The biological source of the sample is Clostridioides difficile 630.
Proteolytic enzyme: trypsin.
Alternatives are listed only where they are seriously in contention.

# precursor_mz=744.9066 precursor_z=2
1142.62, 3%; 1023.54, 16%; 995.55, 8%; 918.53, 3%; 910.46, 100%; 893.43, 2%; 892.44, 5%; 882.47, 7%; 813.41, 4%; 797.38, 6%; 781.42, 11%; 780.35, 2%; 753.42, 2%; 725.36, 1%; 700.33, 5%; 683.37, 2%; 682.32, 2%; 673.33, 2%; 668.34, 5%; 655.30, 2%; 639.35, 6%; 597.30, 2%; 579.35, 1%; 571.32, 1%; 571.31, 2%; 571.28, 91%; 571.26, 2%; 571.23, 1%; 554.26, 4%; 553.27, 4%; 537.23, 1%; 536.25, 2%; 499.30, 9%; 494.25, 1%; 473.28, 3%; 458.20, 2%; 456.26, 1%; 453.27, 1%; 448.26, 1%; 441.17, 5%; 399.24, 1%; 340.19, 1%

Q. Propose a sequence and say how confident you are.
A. IREGDPLEIFTAK
Probability: 0.99

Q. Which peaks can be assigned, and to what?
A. b8 (910.46), b5 (571.28), b9 (1023.54), b7 (781.42), a9 (995.55), a8 (882.47), b6 (668.34), b5-H2O (553.27), b5-NH3 (554.26), y8 (918.53), a7 (753.42), int. REGD (458.20), b8-NH3 (893.43), int. PLEI (453.27), b4 (456.26), int. PLE (340.19), y5 (579.35), y4-H2O (448.26), b3 (399.24)